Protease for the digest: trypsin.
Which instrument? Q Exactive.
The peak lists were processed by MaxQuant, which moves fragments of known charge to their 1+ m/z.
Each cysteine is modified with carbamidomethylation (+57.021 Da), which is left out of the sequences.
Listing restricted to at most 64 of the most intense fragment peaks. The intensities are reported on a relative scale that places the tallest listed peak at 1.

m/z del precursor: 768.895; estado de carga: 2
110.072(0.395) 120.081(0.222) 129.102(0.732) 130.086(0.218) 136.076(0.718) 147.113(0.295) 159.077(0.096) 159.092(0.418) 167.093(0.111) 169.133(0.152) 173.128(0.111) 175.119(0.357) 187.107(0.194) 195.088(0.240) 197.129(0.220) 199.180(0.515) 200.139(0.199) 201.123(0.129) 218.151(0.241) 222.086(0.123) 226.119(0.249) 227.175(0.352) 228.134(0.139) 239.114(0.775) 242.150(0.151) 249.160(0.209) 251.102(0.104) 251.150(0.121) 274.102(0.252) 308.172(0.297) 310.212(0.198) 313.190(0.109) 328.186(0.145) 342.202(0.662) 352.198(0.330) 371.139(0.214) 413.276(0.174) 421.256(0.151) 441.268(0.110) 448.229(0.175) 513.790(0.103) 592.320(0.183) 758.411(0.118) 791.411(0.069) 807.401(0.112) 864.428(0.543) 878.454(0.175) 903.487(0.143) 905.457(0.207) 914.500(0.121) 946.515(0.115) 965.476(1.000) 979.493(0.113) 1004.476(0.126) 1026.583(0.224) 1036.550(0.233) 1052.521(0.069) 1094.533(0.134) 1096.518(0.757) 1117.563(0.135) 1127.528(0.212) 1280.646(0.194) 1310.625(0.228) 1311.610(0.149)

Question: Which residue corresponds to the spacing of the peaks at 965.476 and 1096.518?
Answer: A gap of 131.042 fits methionine (M), residue mass 131.040.

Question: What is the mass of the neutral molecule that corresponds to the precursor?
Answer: 1535.775 Da, obtained as 2 × (m/z − 1.00728).

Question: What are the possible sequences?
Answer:
1) ILDVMTGSQGNFVR: 0.99

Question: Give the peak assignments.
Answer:
* 965.48 = y9
* 1096.52 = y10
* 342.20 = b3
* 864.43 = y8
* 199.18 = a2
* 175.12 = y1
* 227.18 = b2
* 1310.63 = y12
* 120.08 = imm F
* 592.32 = y5
* 413.28 = a4
* 421.26 = y3
* 328.19 = internal LDV
* 807.40 = y7
* 441.27 = b4

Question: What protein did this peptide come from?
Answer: Glucose-6-phosphate 1-dehydrogenase (NEMVEDRAFT_v1g246951, A7SRK6), residues 374 to 387 (other genes whose proteins hold it: 1).